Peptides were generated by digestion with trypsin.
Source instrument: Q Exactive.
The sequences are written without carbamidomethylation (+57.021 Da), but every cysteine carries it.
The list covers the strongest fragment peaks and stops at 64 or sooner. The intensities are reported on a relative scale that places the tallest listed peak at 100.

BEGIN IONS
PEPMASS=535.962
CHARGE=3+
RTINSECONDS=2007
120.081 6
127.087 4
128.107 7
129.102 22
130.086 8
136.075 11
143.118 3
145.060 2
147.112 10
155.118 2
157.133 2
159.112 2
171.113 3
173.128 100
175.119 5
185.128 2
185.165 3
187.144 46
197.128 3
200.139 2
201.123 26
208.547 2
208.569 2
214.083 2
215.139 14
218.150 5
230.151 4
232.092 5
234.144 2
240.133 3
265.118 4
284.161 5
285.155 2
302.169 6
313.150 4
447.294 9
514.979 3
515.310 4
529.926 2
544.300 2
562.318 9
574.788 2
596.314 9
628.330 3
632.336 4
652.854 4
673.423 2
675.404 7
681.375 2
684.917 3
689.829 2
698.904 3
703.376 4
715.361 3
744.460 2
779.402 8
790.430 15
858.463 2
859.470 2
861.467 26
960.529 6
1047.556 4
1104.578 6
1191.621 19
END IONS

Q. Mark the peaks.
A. y1 +K 147.112, y2 +A 218.150, y4 +TK 447.294, y5 +D 562.318, y6 +L 675.404, y7 +D 790.430, y8 +A 861.467, y9 +V 960.529, y10 +S 1047.556, y11 +G 1104.578, y12 +S 1191.621, y12++ 596.314, y13++ +L 652.854, y14++ +T 703.376, b2 +TV 201.123, b3 +T 302.169, y1-H2O 129.102, y1-NH3 130.086, y2-H2O 200.139, y5-H2O 544.300, b3-H2O 284.161, b7-H2O 628.330, a2 173.128, int VA-CO 143.118, int SG 145.060, int VA 171.113, int TL-CO 187.144, int TL-H2O 197.128, int SGS-H2O 214.083, int TL 215.139, int TK 230.151, int SGS 232.092

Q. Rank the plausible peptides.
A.
#1 TVTLSGSVADLDTKAK, probability 99%

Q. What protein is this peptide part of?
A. Peptidase M23 (WT26_13050, A0A1B4PSB0, Burkholderia cepacia), residues 61 to 76 (shared; other genes: 10).

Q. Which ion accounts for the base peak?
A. Assignment for m/z 173.128: a2, i.e. the first 2 residues (TV), charge 1+, minus CO.

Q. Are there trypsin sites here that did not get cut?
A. Cleavage did not occur after K14; the total is 1.